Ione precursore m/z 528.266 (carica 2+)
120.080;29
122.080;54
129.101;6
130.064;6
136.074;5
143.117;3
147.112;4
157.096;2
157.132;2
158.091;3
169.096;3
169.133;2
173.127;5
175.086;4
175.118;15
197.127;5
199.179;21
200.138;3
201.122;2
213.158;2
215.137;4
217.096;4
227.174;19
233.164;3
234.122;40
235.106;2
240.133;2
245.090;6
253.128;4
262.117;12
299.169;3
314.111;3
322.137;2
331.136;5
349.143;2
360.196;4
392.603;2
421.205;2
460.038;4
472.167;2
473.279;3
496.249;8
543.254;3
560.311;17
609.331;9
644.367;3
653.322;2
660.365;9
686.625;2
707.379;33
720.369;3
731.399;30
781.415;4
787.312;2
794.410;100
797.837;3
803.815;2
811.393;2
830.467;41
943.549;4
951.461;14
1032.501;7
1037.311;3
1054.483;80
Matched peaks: 175.12 = y1 | 360.20 = y3 | 473.28 = y4 | 560.31 = y5 | 707.38 = y6 | 794.41 = y7 | 262.12 = b2 | 158.09 = y1-NH3 | 245.09 = b2-NH3 | 331.14 = b3-H2O | 234.12 = a2 | 299.17 = internal LAN | 322.14 = internal SFS | 120.08 = F immonium
Top hit: NFSFSLANR - 0.99
Mods: none | Molecular formula: C47H70N14O14 | Calculated monoisotopic mass: 1054.5196 Da | Share of listed intensity explained: 40% | Bond coverage: 6 of 8 | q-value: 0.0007 | Neutral mass: 1054.517 Da | Order not fixed by the main ion series: N1-F2, A7-N8

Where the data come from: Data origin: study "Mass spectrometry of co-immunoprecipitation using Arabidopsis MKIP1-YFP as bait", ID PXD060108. The biological material was derived from Arabidopsis thaliana. The sample: strain: Col-0; extract: anti-YFP co-immunoprecipitate. Cleavage enzyme: trypsin. The spectra were recorded on Q Exactive. These are deconvoluted peaks, so an ion of higher charge, the precursor included, can appear at its 1+ m/z.